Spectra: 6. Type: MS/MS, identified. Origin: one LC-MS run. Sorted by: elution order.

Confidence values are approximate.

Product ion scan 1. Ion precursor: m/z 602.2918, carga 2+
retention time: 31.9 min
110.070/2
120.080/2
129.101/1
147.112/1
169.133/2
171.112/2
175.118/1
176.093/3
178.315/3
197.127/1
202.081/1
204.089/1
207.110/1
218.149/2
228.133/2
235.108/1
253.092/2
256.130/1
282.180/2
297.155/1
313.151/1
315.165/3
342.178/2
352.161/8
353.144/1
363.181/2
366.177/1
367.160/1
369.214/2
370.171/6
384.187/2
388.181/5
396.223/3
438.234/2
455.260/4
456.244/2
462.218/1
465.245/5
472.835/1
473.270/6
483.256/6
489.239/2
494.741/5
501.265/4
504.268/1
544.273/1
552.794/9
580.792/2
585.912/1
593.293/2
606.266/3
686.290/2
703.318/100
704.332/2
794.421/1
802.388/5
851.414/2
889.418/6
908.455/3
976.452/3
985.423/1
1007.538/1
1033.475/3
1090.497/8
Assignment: IGGSSVPGGEMGR
Confidence: confident
Modifications: none | Matched intensity: 65% | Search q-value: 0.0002 | Residues whose order the peaks leave open: G8-E10, M11-G12
Fragment annotation:
169.133  int. VP-CO
171.112  b2
175.118  y1
197.127  int. VP
202.081  int. GGS
228.133  b3
297.155  b4-H2O
315.165  b4
352.161  y7++
363.181  y3
384.187  b5-H2O
473.270  a6
483.256  b6-H2O
501.265  b6
593.293  parent-H2O++
606.266  y6
686.290  y7-NH3
703.318  y7
802.388  y8
889.418  y9
976.452  y10
1033.475  y11
1090.497  y12

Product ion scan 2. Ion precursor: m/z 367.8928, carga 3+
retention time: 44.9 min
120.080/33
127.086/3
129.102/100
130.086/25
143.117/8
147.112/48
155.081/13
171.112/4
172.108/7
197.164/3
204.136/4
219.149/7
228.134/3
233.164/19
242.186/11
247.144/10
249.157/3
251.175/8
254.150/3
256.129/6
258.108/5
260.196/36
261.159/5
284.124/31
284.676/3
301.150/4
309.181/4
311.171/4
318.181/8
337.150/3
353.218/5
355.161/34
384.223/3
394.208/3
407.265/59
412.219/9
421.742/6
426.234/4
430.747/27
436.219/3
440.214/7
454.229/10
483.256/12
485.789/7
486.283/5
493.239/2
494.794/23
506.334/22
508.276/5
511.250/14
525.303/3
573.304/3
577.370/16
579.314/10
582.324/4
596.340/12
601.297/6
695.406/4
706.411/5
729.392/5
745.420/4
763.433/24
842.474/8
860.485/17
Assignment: LKPGEAVFLK
Confidence: confident
Modifications: none | Matched intensity: 86% | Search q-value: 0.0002 | Residues whose order the peaks leave open: none
Fragment annotation:
120.080  imm. F
127.086  int. PG-CO
129.102  y1-H2O
130.086  y1-NH3
143.117  int. AV-CO
147.112  y1
155.081  int. PG
171.112  int. AV
204.136  y3++
219.149  int. VF-CO
233.164  int. FL-CO
242.186  b2
247.144  int. VF
254.150  b5-H2O++
258.108  int. GEA
260.196  y2
261.159  int. FL
284.124  int. PGE
318.181  int. AVF
355.161  int. PGEA
407.265  y3
412.219  int. KPGE
421.742  b8++
430.747  y8++
454.229  int. PGEAV
485.789  y9-H2O++
486.283  y9-NH3++
494.794  y9++
506.334  y4
508.276  b5-NH3
525.303  b5
577.370  y5
579.314  b6-NH3
596.340  b6
601.297  int. PGEAVF
695.406  b7
706.411  y6
745.420  y7-H2O
763.433  y7
842.474  b8
860.485  y8

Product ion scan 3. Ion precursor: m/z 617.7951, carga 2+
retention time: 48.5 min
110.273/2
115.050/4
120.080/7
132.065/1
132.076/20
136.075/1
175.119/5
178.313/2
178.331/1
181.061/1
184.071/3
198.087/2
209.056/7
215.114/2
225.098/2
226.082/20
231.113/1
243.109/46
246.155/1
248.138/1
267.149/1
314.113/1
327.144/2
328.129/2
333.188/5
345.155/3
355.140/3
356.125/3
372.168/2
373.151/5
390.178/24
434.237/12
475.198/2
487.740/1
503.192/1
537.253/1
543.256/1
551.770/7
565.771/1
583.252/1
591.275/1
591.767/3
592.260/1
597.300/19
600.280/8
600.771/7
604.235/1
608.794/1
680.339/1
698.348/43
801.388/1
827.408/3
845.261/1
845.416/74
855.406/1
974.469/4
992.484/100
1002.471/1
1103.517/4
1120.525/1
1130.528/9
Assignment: NQFFTYTSAR
Confidence: confident
Modifications: none | Matched intensity: 79% | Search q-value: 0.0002 | Residues whose order the peaks leave open: N1-Q2
Fragment annotation:
120.080  imm. F
136.075  imm. Y
175.119  y1
215.114  a2
225.098  b2-H2O
226.082  b2-NH3
243.109  b2
246.155  y2
333.188  y3
372.168  b3-H2O
373.151  b3-NH3
390.178  b3
434.237  y4
487.740  y8-H2O++
551.770  y9-H2O++
597.300  y5
608.794  parent-H2O++
680.339  y6-H2O
698.348  y6
827.408  y7-H2O
845.416  y7
974.469  y8-H2O
992.484  y8
1103.517  y9-NH3

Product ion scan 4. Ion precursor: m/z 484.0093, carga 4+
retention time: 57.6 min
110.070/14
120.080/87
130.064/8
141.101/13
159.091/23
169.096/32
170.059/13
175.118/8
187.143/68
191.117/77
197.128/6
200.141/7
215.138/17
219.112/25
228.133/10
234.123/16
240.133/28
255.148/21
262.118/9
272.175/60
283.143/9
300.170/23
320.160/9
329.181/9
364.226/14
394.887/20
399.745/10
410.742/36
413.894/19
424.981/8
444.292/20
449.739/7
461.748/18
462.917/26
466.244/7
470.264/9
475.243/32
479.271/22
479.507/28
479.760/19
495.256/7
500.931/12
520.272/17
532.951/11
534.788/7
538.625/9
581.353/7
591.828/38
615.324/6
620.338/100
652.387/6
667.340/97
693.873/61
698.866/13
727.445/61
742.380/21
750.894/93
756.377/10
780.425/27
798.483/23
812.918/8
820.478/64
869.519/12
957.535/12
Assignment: AFTLNFGPQHPAAHGVLR
Confidence: fairly confident
Modifications: none | Matched intensity: 66% | Residues whose order the peaks leave open: A1-F2, P8-Q9, P11-A12, G15-L17
Fragment annotation:
110.070  imm. H
120.080  imm. F
141.101  int. PA-CO
169.096  int. PA
175.118  y1
187.143  int. TL-CO
191.117  a2
197.128  int. TL-H2O
200.141  int. LN-CO
215.138  int. TL
219.112  b2
228.133  int. LN
234.123  int. NF-CO
240.133  int. PAA
262.118  int. NF
320.160  b3
329.181  int. TLN
394.887  y11+++
410.742  y8++
413.894  y12+++
444.292  y4
462.917  y13+++
479.271  y9++
479.507  parent-H2O++++
479.760  parent-H2O++++ iso1
500.931  y14+++
534.788  y10-NH3++
538.625  y15+++
581.353  y5
591.828  y11++
620.338  y12++
652.387  y6
693.873  y13++
742.380  y14-NH3++
750.894  y14++
820.478  y8
957.535  y9

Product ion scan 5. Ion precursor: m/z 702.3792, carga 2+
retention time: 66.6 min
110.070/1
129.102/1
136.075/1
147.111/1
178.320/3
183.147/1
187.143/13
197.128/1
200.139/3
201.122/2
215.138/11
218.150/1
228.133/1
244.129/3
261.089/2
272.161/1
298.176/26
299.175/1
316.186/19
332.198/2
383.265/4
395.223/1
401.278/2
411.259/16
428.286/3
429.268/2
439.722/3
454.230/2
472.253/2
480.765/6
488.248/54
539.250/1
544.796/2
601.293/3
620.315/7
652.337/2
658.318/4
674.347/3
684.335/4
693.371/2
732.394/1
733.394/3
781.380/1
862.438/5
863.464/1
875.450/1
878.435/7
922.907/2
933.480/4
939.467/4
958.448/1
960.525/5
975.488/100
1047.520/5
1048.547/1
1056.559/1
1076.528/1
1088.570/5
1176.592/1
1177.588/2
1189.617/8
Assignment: TLTIPPELGYGSR
Confidence: confident
Modifications: none | Matched intensity: 73% | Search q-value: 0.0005 | Residues whose order the peaks leave open: T1-L2, G9-R13
Fragment annotation:
136.075  imm. Y
187.143  a2
197.128  b2-H2O
215.138  b2
298.176  b3-H2O
316.186  b3
401.278  a4
411.259  b4-H2O
429.268  b4
439.722  y8++
488.248  y9++
539.250  y5
544.796  y10++
652.337  y6
693.371  parent-H2O++
781.380  y7
878.435  y8
958.448  y9-NH3
975.488  y9
1088.570  y10
1189.617  y11

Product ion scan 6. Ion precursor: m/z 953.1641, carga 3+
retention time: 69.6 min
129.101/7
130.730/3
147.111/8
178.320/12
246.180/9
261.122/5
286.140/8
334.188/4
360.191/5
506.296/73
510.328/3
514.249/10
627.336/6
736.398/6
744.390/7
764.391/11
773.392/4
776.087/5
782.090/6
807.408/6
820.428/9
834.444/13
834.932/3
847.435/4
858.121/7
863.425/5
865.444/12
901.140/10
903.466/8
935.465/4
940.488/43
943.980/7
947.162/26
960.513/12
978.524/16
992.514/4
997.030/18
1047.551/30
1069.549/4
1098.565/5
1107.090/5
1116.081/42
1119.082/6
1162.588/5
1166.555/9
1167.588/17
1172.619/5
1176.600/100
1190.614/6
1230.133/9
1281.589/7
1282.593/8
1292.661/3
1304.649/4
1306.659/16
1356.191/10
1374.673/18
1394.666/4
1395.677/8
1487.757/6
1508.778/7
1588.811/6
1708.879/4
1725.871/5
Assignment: GVELDIHTIPDNLGAPNRAPGVDPYVK
Confidence: confident
Modifications: none | Matched intensity: 76% | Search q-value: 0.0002 | Residues whose order the peaks leave open: G1-V2, P10-D11, L13-A15, P16-A19, P20-G21, P24-Y25
Fragment annotation:
129.101  a2
147.111  y1
246.180  y2
261.122  int. PY
286.140  b3
360.191  int. PYV
506.296  y4
514.249  b5
627.336  b6
736.398  a7
764.391  b7
773.392  b15++
834.444  y16++
847.435  b8-H2O
858.121  y24+++
865.444  b8
901.140  y25+++
940.488  y18++
947.162  parent-H2O+++
960.513  b9-H2O
978.524  b9
992.514  b19++
997.030  y19++
1047.551  y20++
1069.549  b21++
1116.081  y21++
1119.082  b22++
1167.588  b23-H2O++
1172.619  y22++
1176.600  b23++
1190.614  b11
1230.133  y23++
1304.649  b12
1306.659  b25++
1356.191  b26++

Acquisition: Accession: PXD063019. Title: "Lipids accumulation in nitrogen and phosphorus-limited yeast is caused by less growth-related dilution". Species listed for the study: Yarrowia lipolytica and Rhodotorula toruloides. Experimental condition: strain: IFO0880; material: cells; method: label-free data-dependent acquisition, Orbitrap Fusion Lumos. Protein digestion was performed with trypsin. Acquired with HCD fragmentation.